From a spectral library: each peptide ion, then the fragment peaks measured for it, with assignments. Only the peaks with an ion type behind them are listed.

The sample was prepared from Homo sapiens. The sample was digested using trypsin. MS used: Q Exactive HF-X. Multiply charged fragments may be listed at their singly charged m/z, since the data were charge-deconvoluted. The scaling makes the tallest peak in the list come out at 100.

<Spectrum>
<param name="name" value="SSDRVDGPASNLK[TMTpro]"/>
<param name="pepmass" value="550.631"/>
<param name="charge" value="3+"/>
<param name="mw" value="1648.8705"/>
<productMz>1069.466 954.426 885.408 857.412 814.370 765.480 748.453 717.317 689.322 678.448 661.421 660.295 564.405 451.320 446.200 305.214 202.082 175.072 157.061 155.082 147.077 112.087</productMz>
<int>3 6 7 10 8 4 9 36 4 6 10 44 26 100 9 18 8 4 3 5 5 3</int>
<ann>"b11-NH3" "b10-H2O" "b9" "a9" "b8" "y4" "y4-NH3" "b7" "a7" "y3" "y3-NH3" "b6" "y2" "y1" "b4" "cleaved tag" "internal-SN" "b2" "b2-H2O" "internal-GP" "a2" "immonium R-NH3"</ann>
</Spectrum>
Probability correct: 99%

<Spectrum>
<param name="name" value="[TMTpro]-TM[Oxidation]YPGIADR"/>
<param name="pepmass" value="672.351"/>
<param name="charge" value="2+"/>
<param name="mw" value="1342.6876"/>
<productMz>1343.696 919.523 874.443 870.434 806.439 791.405 774.379 716.363 652.364 628.342 553.299 489.300 406.263 378.267 361.183 344.158 305.214 273.120 175.119 158.093 136.076 112.087</productMz>
<int>17 5 12 6 12 13 7 9 20 22 8 8 14 10 5 9 8 7 100 12 6 8</int>
<ann>"prec" "b6-CH4SO" "y8-CH4SO" "b5" "b5-CH4SO" "y7" "y7-NH3" "b3" "b3-CH4SO" "y6" "b2" "b2-CH4SO" "b1" "a1" "y3" "y3-NH3" "cleaved tag" "y2-NH3" "y1" "y1-NH3" "immonium Y" "immonium R-NH3"</ann>
</Spectrum>
Probability correct: 99%

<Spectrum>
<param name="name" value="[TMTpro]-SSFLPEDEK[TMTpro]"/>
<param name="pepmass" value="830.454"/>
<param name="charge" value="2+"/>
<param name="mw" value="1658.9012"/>
<productMz>1659.910 1268.672 1209.598 1181.642 1080.555 1034.571 965.528 921.486 903.476 824.432 739.432 711.437 695.390 626.348 608.338 598.353 580.365 562.352 479.279 471.172 461.269 451.321 451.285 392.247 364.252 342.130 305.214</productMz>
<int>51 6 7 5 18 14 7 100 5 5 74 23 17 76 13 30 33 4 23 4 5 26 4 20 4 6 19</int>
<ann>"prec" "y8" "b8" "y7" "b7" "y6" "b6" "y5" "y5-H2O" "y4" "b4" "a4" "y3" "b3" "b3-H2O" "a3" "y2" "y2-H2O" "b2" "internal-PEDE" "b2-H2O" "y1" "a2" "b1" "a1" "internal-PED" "cleaved tag"</ann>
</Spectrum>
Probability correct: 90%

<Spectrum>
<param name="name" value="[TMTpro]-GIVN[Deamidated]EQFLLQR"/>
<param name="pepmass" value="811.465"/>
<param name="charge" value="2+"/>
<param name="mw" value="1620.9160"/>
<productMz>1621.922 1260.692 1206.668 1147.609 1093.586 1048.542 1031.520 946.517 933.515 915.501 818.459 804.473 689.416 676.414 574.389 529.346 520.205 475.320 447.325 416.262 399.235 373.135 362.236 305.214 303.178 286.151 175.119 158.092 120.081 112.087</productMz>
<int>69 6 7 13 15 16 5 27 100 8 14 28 30 8 31 8 5 20 8 9 5 7 17 18 9 10 39 6 22 4</int>
<ann>"prec" "y10" "b8" "y9" "b7" "y8" "y8-NH3" "b6" "y7" "y7-H2O" "b5" "y6" "b4" "y5" "b3" "y4" "internal-N[Deamidated]EQF" "b2" "a2" "y3" "y3-NH3" "internal-N[Deamidated]EQ" "b1" "cleaved tag" "y2" "y2-NH3" "y1" "y1-NH3" "immonium F" "immonium R-NH3"</ann>
</Spectrum>
Probability correct: 99%